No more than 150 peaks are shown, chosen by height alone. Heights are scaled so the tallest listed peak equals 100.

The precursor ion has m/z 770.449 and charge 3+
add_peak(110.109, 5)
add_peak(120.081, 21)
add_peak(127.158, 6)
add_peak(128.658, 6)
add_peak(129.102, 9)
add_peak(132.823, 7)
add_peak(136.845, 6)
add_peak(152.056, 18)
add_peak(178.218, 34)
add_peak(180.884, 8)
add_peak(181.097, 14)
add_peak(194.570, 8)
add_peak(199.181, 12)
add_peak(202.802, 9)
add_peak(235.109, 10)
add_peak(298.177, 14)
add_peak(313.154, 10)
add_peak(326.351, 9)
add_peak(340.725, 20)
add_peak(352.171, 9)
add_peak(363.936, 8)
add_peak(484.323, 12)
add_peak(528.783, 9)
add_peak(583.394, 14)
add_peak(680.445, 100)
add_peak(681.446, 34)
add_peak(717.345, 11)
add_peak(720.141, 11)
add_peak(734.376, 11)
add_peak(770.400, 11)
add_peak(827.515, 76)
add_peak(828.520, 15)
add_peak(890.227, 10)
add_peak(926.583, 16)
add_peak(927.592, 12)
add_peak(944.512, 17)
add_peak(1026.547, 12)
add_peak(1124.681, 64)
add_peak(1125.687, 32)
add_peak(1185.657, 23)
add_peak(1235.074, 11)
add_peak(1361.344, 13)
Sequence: LLM(+15.99)DDLKVLQPTVFPVVPRL (confidence 90%)
Theoretical neutral mass: 2308.3229 Da
Explained intensity: 65%
Backbone bonds with an ion: 8 of 19
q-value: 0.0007
Protein: Long-chain-fatty-acid--CoA ligase 1 (ACSL1, P33121)
Location: 350-369
Measured neutral mass: 2308.325 Da
Order taken from the database: L1-L6, K7-V8, L9-Q10, P11-T12, V17-L20
Fragment matches: [(120.081, "immonium F"), (199.181, "a2"), (298.177, "PTV internal"), (340.725, "y6 2+"), (484.323, "y4"), (583.394, "y5"), (680.445, "y6"), (681.446, "y6 isotope"), (717.345, "b6"), (827.515, "y7"), (828.520, "y7 isotope"), (926.583, "y8"), (927.592, "y8 isotope"), (944.512, "b8"), (1124.681, "y10"), (1125.687, "y10 isotope"), (1185.657, "b10")]

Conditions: In terms of species, the sample is from Homo sapiens. The sample: extract: HLA-I bound peptides (immunoprecipitation). The peptides were measured without protease digestion. Mass spectrometer Orbitrap Fusion Lumos, fragmentation HCD.